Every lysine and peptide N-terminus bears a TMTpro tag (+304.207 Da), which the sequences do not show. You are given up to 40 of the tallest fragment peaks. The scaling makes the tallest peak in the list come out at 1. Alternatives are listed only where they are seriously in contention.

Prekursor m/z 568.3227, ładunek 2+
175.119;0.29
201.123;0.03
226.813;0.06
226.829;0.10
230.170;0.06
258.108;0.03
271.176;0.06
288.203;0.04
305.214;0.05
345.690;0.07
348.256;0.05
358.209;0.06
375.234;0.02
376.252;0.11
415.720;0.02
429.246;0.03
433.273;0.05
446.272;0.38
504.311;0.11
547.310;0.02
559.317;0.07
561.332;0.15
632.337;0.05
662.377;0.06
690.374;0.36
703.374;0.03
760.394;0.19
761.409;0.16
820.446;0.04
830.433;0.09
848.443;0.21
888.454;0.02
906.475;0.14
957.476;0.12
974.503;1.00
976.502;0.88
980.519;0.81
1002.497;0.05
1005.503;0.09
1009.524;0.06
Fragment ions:
y1+	175.12
internal SL	201.12
internal AGE	258.11
y2-NH3+	271.18
y2+	288.20
tag ion	305.21
a1+	348.26
y3-NH3+	358.21
y3+	375.23
b1+	376.25
y4-NH3+	429.25
b2+	433.27
y4+	446.27
b3+	504.31
prec-H2O++	559.32
b4+	561.33
y6+	632.34
a5+	662.38
b5+	690.37
y7+	703.37
y8+	760.39
b6+	761.41
a7+	820.45
b7-H2O+	830.43
b7+	848.44
Interpretation: AGAGEASLR
Probability: 99%
Mods: only the fixed ones; Calculated monoisotopic mass: 1134.6318 Da; Matched intensity: 44%; Bond coverage: 8 of 8; Protein match: Uncharacterized protein (Bd0498, Q6MQH0); Protein positions: 397-405; Taxon: Bdellovibrio bacteriovorus; Observed mass: 1134.631 Da

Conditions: Organism of origin: Bdellovibrio bacteriovorus HD100. Sample details: strain: HD100 and K-12 MG1655; material: cell pellet; genotype: wild type; medium: Ca/HEPES buffer. The peptides come from proteins digested with trypsin. What were the spectra measured on? Orbitrap Fusion Lumos.